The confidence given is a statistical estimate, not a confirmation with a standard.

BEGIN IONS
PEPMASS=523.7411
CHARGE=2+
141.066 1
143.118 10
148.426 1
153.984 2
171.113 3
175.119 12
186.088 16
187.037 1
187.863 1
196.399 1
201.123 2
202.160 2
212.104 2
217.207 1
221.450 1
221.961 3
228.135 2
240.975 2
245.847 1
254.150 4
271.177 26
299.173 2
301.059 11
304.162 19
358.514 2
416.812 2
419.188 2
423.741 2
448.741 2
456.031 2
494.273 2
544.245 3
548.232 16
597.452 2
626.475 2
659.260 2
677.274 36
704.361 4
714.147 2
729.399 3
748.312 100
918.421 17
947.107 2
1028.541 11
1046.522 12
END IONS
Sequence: AGGLAEEDER [99%]
Modified residues: none
Elemental formula: C41H67N13O19
Calculated mass: 1045.4676 Da
Intensity explained: 74%
Backbone bonds with an ion: 8 of 9
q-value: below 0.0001
From protein: DNA-binding protein Rfx5 (Rfx5, Q9JL61)
Residues: 247-256
Precursor neutral mass: 1045.468 Da
Peak labels:
y1: 175.119
y2: 304.162
y3: 419.188
y4: 548.232
y5: 677.274
y6: 748.312
y8: 918.421
b3: 186.088
b4: 299.173
y5-H2O: 659.260
a4: 271.177
internal GL-CO: 143.118
internal GL: 171.113
internal GGL: 228.135

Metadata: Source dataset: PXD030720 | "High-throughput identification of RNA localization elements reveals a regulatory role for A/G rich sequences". The sample is from Mus musculus. Sample details: material: RNA pull-down eluate from differentiated neuronal cell lysate; extract: desthiobiotinylated RNA affinity purification. Proteins were digested with trypsin. Spectra from Q Exactive HF. Fragment m/z values are singly charged equivalents where a charge could be assigned, and as recorded otherwise.